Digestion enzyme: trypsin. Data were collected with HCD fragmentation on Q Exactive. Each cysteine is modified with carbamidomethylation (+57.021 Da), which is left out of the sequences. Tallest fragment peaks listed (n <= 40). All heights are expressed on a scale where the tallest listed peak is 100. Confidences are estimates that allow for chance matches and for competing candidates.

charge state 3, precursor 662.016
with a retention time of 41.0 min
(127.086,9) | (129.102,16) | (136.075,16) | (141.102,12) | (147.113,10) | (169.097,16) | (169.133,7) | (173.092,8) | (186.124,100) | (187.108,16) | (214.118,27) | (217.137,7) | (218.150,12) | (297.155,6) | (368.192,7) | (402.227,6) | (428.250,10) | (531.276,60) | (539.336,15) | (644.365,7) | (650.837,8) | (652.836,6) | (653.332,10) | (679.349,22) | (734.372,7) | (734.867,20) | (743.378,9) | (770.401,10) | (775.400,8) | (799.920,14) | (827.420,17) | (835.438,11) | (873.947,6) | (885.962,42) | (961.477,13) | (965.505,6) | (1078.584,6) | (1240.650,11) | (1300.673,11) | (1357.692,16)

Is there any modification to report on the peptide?
No modifications to list.

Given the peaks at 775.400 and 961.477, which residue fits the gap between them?
The gap is 186.077, which matches tryptophan (W), residue mass 186.079.

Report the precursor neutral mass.
Applying (m/z − 1.00728) × 3 yields 1983.026 Da.

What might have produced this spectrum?
NVTAIQGPGGKWMIPSEAK (99%)

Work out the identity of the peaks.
[(147.113, "y1"), (218.150, "y2"), (531.276, "y5"), (644.365, "y6"), (775.400, "y7"), (961.477, "y8"), (1300.673, "y12"), (650.837, "y12²⁺"), (1357.692, "y13"), (679.349, "y13²⁺"), (743.378, "y14²⁺"), (799.920, "y15²⁺"), (835.438, "y16²⁺"), (885.962, "y17²⁺"), (214.118, "b2"), (129.102, "y1-H2O"), (734.372, "y14-H2O²⁺"), (734.867, "y14-NH3²⁺"), (297.155, "b3-H2O"), (368.192, "b4-H2O"), (186.124, "a2"), (173.092, "int TA")]

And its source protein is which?
Isocitrate dehydrogenase [NAD] subunit alpha, mitochondrial (IDH3A, P50213), residues 67 to 85.

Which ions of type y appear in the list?
y1, y2, y5, y6, y7, y8, y12, y13, y14, y15, y16 and y17.